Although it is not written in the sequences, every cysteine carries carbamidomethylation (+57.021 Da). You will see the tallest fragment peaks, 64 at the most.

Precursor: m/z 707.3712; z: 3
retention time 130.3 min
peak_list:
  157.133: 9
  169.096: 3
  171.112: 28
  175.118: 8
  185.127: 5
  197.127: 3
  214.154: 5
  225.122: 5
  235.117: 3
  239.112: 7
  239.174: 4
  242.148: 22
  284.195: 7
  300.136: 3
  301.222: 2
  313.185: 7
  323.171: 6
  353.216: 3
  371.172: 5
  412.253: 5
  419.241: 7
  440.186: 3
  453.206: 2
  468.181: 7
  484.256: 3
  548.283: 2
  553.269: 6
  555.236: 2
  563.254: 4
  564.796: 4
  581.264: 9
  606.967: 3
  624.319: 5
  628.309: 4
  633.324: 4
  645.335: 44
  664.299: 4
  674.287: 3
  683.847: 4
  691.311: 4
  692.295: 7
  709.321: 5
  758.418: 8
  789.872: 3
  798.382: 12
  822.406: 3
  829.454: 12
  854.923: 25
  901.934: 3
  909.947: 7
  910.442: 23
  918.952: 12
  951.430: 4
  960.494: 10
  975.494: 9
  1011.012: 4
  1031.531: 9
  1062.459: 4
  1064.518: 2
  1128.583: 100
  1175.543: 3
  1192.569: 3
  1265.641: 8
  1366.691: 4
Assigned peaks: 157.13 -> int. AI-28, 169.10 -> int. PA, 171.11 -> b2, 175.12 -> y1, 185.13 -> int. AI, 214.15 -> int. IQ-28, 235.12 -> int. HP, 239.11 -> int. TH, 242.15 -> int. IQ, 284.20 -> b3, 300.14 -> int. PAM, 313.19 -> int. AIQ, 323.17 -> y5^2+, 371.17 -> int. PAMA, 412.25 -> b4, 419.24 -> y3, 468.18 -> int. NDTH, 484.26 -> int. PAMAI, 548.28 -> y4, 564.80 -> y10^2+, 624.32 -> y11-18^2+, 628.31 -> y5-17, 633.32 -> y11^2+, 645.34 -> y5, 683.85 -> y12^2+, 758.42 -> y6, 789.87 -> y14-17^2+, 798.38 -> y14^2+, 829.45 -> y7, 854.92 -> y15^2+, 909.95 -> y16-18^2+, 910.44 -> y16-17^2+, 918.95 -> y16^2+, 960.49 -> y8, 975.49 -> y17^2+, 1011.01 -> y18^2+, 1031.53 -> y9, 1128.58 -> y10, 1265.64 -> y11, 1366.69 -> y12
Putative peptide: VAIQLNDTHPAMAIPELMR
Chance of being right: 99%
Other possibilities: none found
Modified residues: none | Mass error: -0.0 ppm | Intensity explained: 83% | Cleavages seen: 16 of 18 | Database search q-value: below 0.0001 | Measured neutral mass: 2119.092 Da | Order not shown by the fragments: N6-D7, L17-M18

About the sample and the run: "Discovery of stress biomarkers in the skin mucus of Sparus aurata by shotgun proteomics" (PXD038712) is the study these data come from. The sample originates from Sparus aurata. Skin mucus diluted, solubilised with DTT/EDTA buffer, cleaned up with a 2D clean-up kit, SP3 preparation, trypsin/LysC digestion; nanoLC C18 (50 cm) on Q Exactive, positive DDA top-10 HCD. Recorded for this sample: material: skin mucus; treatment: hypoxia. Peptides were generated by digestion with trypsin. MS/MS acquired on Q Exactive.